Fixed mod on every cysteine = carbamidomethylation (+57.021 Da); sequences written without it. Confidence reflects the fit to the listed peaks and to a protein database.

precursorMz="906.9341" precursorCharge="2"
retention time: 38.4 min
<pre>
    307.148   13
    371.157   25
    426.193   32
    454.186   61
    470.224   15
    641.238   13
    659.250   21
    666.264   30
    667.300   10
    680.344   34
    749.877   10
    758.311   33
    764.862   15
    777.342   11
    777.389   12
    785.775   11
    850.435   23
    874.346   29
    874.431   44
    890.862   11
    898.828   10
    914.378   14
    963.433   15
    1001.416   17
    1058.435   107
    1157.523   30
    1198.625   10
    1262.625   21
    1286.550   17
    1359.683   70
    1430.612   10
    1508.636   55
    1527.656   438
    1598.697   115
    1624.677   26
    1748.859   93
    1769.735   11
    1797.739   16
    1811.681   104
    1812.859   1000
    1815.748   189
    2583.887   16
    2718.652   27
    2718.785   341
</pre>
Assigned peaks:
mz,ion
850.435,y8
1262.625,y12
1359.683,y13 +P
680.344,y13^2+
777.389,y15^2+ +GH
454.186,b4
963.433,b9
777.342,b15^2+
1198.625,y12-64
426.193,a4
1812.859,precursor
Leading candidate: VCGHPPVTDGM[Oxidation]DTLGLK
Chance of being right: 90%
PTMs: oxidation on M11
Precursor mass error: -0.5 ppm
Neutral mass: 1811.854 Da
Residues the ladder does not order: V1-C2, G3-H4, P6-D9, G10-G15, L16-K17

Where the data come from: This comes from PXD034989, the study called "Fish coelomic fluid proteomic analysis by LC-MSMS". Enzymatic digestion was performed using trypsin. Spectra were acquired on timsTOF Pro.